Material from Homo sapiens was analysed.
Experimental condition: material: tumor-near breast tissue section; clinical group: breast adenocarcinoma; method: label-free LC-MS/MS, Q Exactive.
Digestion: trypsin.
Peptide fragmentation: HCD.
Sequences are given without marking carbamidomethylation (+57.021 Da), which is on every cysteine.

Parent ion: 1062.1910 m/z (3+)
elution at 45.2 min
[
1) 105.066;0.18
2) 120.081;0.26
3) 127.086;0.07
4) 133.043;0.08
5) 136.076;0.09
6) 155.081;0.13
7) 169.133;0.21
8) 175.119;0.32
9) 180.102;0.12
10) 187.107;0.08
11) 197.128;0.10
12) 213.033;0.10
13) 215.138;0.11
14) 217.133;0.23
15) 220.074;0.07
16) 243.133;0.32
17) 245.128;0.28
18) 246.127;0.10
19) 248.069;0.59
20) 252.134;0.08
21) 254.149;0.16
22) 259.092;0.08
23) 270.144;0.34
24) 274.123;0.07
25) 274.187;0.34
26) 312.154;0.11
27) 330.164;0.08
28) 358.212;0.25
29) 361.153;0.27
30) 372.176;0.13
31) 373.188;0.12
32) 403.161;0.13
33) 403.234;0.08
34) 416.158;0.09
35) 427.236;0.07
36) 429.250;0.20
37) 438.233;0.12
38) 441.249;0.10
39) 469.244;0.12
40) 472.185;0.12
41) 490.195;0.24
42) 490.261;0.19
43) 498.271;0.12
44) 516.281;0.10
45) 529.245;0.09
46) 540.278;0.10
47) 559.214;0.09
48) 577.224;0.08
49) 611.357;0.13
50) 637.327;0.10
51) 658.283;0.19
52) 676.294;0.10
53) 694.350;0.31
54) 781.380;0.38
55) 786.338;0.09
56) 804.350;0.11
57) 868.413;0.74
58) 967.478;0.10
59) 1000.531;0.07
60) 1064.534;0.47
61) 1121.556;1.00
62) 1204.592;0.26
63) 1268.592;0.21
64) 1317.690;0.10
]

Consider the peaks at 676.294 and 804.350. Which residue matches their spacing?
The gap equals 128.056 and corresponds to glutamine (Q), which has a residue mass of 128.059.

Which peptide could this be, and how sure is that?
SCLESVQPFLASILEELM(ox)GPVSSGFSEVR, probability 99%

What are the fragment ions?
1121.556 → y11
868.413 → y8
248.069 → b2
1064.534 → y10
781.380 → y7
274.187 → y2
175.119 → y1
243.133 → int. LE
694.350 → y6
245.128 → int. PF
361.153 → b3
1204.592 → y12-CH4SO
120.081 → immonium F
358.212 → int. PFL
490.195 → b4
217.133 → int. PF-CO
169.133 → int. PV-CO
1268.592 → y12
429.250 → int. PFLA
490.261 → y4
658.283 → b6-H2O
254.149 → int. GPV
372.176 → int. LEE
155.081 → int. GP
403.161 → int. CLE
373.188 → int. QPF
472.185 → b4-H2O
312.154 → int. LES-H2O
804.350 → b7
215.138 → int. LE-CO
516.281 → int. PFLAS
967.478 → y9
197.128 → int. PV
246.127 → int. CL-CO
676.294 → b6
637.327 → y5
559.214 → b5-H2O
786.338 → b7-H2O
259.092 → int. EE
577.224 → b5
330.164 → int. LES
187.107 → int. SV
133.043 → immonium C(cam)
274.123 → int. CL
220.074 → a2
127.086 → int. GP-CO

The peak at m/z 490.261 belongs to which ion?
The peak at m/z 490.261 belongs to y4, i.e. the last 4 residues (SEVR), charge 1+.

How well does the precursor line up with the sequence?
Referenced to the computed m/z of 1062.1895, the error is +1.4 ppm.

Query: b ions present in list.
b2, b3, b4, b5, b6 and b7.

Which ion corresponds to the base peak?
m/z: 1121.556 | Ion: y11 | Description: the last 11 residues (GPVSSGFSEVR), charge 1+